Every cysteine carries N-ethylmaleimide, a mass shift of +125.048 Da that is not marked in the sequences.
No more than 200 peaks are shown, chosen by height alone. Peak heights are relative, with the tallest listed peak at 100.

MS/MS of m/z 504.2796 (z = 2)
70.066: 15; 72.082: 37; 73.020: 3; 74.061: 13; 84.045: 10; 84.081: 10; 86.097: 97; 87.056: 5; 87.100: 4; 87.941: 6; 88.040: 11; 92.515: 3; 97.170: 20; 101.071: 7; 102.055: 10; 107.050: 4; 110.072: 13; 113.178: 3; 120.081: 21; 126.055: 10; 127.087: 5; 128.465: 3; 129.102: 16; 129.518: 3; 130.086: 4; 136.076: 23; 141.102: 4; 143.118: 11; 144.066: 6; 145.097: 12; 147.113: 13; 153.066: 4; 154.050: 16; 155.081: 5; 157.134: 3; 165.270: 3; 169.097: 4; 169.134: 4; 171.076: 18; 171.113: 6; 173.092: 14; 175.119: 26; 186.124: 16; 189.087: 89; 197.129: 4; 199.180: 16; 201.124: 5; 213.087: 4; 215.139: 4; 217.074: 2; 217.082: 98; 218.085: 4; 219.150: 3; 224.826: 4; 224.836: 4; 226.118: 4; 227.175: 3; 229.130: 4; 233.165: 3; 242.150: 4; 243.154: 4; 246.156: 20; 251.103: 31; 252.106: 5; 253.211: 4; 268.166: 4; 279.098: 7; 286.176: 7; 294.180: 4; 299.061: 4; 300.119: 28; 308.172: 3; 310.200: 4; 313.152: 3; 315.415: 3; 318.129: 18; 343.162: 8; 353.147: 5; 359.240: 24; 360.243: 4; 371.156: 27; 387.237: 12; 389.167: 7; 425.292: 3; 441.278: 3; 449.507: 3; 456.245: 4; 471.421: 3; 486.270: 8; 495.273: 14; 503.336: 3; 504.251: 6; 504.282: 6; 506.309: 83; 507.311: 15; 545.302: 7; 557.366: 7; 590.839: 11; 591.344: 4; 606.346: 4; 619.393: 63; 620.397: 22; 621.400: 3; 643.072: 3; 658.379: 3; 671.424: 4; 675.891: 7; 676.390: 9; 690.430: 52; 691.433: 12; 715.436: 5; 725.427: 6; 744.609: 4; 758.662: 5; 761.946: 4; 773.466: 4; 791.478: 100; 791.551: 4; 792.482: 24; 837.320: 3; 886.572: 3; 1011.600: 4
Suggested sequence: SETALFIAR
P(correct): 99%
PTMs: none
Mass error: -0.1 ppm
Explained intensity: 62%
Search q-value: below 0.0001
Neutral mass: 1006.545 Da
Stretches of unproven order: S1-E2
Assigned peaks: Imm-T = 74.061, Imm-E-H2O = 84.045, Imm-L/I = 86.097, Imm-L/I isotope = 87.100, Imm-E = 102.055, Imm-F = 120.081, int(TA-CO) = 145.097, int(TA-H2O) = 155.081, int(TA) = 173.092, y1 = 175.119, a2 = 189.087, b2 = 217.082, b2 isotope = 218.085, y2-NH3 = 229.130, y2 = 246.156, int(TAL-H2O) = 268.166, int(TAL) = 286.176, b3-H2O = 300.119, y5^2 = 310.200, b3 = 318.129, y3 = 359.240, y3 isotope = 360.243, b4-H2O = 371.156, y7-H2O^2 = 387.237, b4 = 389.167, p-H2O^2 = 495.273, p^2 = 504.282, y4 = 506.309, y4 isotope = 507.311, y5 = 619.393, y5 isotope = 620.397, y5 2nd isotope = 621.400, y6 = 690.430, y6 isotope = 691.433, y7-H2O = 773.466, y7 = 791.478, y7 isotope = 792.482

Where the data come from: The specimen is from Drosophila melanogaster. Conditions of this sample: strain: S2R+; material: cells; genotype: control knockdown (lacZ dsRNA). The protease here was trypsin. Instrument and fragmentation method: Q Exactive Plus, HCD.